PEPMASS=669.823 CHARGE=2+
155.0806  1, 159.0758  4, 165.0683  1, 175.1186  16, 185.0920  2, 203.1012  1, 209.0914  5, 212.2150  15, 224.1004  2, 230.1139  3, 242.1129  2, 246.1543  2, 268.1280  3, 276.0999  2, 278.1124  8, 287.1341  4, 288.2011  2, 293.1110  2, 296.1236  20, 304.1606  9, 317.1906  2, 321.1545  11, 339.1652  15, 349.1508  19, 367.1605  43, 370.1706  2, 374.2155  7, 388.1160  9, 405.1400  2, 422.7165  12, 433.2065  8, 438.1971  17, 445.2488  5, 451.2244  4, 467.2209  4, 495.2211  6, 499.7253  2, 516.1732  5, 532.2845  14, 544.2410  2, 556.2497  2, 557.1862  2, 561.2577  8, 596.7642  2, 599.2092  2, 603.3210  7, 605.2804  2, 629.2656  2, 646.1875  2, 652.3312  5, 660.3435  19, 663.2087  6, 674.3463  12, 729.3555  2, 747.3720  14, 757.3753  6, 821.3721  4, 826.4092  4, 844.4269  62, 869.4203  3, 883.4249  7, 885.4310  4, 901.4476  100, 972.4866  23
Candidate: [-17.0265]-QPSAAGPSGASAGAAR - almost certain, 99%
PTMs: cyclisation to pyroglutamate on the N-terminus
Chemical formula: C54H87N19O21
Theoretical neutral mass: 1337.6324 Da
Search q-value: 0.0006
Source protein: Uncharacterized protein (CHLRE_05g248000v5, A0A2K3DS37)
Residues: 245-260
Identified fragments: y1 +R at 175.1186, y2 +A at 246.1543, y3 +A at 317.1906, y4 +G at 374.2155, y5 +A at 445.2488, y6 +S at 532.2845, y7 +A at 603.3210, y8 +G at 660.3435, y9 +S at 747.3720, y10 +P at 844.4269, y10 2+ at 422.7165, y11 +G at 901.4476, y11 2+ at 451.2244, y12 +A at 972.4866, b2 +[-17.0265]-QP at 209.0914, b3 +S at 296.1236, b4 +A at 367.1605, b5 +A at 438.1971, b6 +G at 495.2211, y9-H2O at 729.3555, y10-H2O at 826.4092, b3-H2O at 278.1124, b4-H2O at 349.1508, a3 at 268.1280, a4 at 339.1652, a6 at 467.2209, internal GP at 155.0806, internal SA at 159.0758, internal PS at 185.0920, internal GPS-H2O at 224.1004, internal SAA at 230.1139, internal GPS at 242.1129, internal SAAG at 287.1341

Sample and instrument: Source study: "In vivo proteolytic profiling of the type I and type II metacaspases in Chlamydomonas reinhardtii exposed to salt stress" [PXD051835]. Sample organism: Chlamydomonas reinhardtii. Digestion protease: trypsin. The mass spectrometer used for acquisition was Q Exactive HF.